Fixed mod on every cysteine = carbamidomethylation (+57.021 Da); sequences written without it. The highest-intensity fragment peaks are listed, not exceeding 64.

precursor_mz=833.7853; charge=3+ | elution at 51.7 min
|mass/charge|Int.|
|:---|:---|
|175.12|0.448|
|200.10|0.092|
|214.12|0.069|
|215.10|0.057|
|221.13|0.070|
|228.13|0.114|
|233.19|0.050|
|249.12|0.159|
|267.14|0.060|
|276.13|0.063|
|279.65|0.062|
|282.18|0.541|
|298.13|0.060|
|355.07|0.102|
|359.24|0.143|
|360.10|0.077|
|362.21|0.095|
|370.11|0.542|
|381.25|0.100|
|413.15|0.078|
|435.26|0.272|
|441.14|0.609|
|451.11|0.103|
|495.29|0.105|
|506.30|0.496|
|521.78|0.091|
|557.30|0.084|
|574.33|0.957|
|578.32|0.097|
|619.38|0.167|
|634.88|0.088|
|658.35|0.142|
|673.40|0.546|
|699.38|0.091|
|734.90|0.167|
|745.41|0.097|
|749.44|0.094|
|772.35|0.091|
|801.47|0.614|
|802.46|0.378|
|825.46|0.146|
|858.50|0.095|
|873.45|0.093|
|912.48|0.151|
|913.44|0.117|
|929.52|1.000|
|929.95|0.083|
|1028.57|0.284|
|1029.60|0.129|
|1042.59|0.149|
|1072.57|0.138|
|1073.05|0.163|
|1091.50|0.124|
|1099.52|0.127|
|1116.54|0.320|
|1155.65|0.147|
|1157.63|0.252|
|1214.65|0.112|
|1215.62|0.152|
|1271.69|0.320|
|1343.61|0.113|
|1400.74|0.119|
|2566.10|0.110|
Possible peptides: {"QLIPALVNYSQGGEVQQVSQAIR at M+1": 0.90}
Modified residues: none
Molecular formula: C109H180N32O35
Bonds covered: 11 of 22
Source protein: Vacuolar protein sorting-associated protein 18 homolog (VPS18, Q9P253)
Residues: 625-647
Organism: Homo sapiens
Observed mass: 2498.334 Da (M+1 peak)
Order not fixed by the main ion series: Q1-I3, P4-Q11, S19-Q20, A21-I22
Identified fragments: [(175.12, "y1"), (359.24, "y3"), (574.33, "y5"), (673.40, "y6"), (801.47, "y7"), (929.52, "y8"), (1028.57, "y9"), (1157.63, "y10"), (1214.65, "y11"), (1271.69, "y12"), (1072.57, "y20^2+"), (557.30, "y5-NH3"), (912.48, "y8-NH3"), (435.26, "b4-NH3"), (506.30, "b5-NH3"), (619.38, "b6-NH3"), (200.10, "internal QA"), (214.12, "internal VN"), (228.13, "internal VQ"), (282.18, "internal IPA"), (495.29, "internal PALVN"), (658.35, "internal PALVNY")]

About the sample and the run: Species sampled: Homo sapiens. Recorded for this sample: run type: fraction series; strain: MHCC97H; material: cells; health: hepatocellular carcinoma; method: Q Exactive, data-dependent LC-MS/MS; fraction: fraction 15. Fragmented using HCD.